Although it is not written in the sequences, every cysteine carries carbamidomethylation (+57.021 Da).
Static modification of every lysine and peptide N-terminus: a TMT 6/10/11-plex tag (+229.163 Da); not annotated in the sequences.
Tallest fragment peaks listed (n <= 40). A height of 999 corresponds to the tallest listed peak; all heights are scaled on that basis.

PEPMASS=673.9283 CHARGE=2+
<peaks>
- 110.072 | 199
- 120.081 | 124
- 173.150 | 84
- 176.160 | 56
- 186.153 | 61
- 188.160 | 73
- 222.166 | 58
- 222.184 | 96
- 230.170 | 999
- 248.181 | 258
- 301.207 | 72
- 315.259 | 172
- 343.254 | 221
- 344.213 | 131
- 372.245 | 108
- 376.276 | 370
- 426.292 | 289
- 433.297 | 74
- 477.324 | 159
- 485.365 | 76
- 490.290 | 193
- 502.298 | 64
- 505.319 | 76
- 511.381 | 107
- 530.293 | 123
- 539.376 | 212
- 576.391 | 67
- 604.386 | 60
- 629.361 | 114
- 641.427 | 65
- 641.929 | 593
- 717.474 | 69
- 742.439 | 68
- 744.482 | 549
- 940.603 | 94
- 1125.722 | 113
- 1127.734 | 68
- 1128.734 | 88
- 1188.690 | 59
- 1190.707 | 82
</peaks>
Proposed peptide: LM[+15.9949]IPAVTK, probability 99%
Mods: oxidation on M2 | Mass error: +0.9 ppm | Matched intensity: 60% | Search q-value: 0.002 | Precursor neutral mass: 1345.842 Da
Assigned peaks: 230.170 is cleaved tag, 315.259 is a1, 343.254 is b1, 376.276 is y1, 426.292 is b2-CH4SO, 477.324 is y2, 490.290 is b2, 539.376 is b3-CH4SO, 576.391 is y3, 641.929 is p-CH4SO²⁺, 744.482 is y5, 940.603 is y7-CH4SO

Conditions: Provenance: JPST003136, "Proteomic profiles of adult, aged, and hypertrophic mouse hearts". Origin (species): Mus musculus. Recorded for this sample: strain: C57BL/6J; material: heart left ventricle. Protease for the digest: trypsin. The measurements used Q Exactive as the mass spectrometer and HCD for fragmentation.